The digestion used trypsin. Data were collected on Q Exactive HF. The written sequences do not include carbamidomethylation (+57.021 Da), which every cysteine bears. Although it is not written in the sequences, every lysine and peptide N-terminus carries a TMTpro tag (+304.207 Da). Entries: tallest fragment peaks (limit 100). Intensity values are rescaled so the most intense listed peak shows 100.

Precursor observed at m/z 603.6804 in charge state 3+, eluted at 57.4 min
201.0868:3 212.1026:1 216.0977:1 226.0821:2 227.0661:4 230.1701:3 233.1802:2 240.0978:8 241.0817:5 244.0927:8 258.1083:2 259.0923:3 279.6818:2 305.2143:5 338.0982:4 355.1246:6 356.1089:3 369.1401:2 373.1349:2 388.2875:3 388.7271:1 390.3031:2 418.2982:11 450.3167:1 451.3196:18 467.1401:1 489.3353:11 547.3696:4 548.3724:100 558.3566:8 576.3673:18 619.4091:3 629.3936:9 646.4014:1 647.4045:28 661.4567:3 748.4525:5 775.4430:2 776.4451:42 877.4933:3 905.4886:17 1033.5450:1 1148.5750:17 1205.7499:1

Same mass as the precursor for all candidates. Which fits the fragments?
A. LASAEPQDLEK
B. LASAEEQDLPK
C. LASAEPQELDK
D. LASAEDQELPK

Final answer: B, LASAEEQDLPK. Matching the b and y ions to the spectrum gives 6 for A, 11 for B, 6 for C and 9 for D.

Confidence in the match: almost certain
Peak annotations: internal AE = 201.0868, internal QD-CO = 216.0977, internal EQ-H2O = 240.0978, internal EE-H2O = 241.0817, internal QD = 244.0927, internal EQ = 258.1083, internal EE = 259.0923, tag ion = 305.2143, internal EQD-H2O = 355.1246, internal EQD = 373.1349, a1 = 390.3031, b1 = 418.2982, y1 = 451.3196, b2 = 489.3353, y2 = 548.3724, b3-H2O = 558.3566, b3 = 576.3673, a4 = 619.4091, b4-H2O = 629.3936, b4 = 647.4045, y3 = 661.4567, a5 = 748.4525, b5 = 776.4451, a6 = 877.4933, b6 = 905.4886, b7 = 1033.5450, b8 = 1148.5750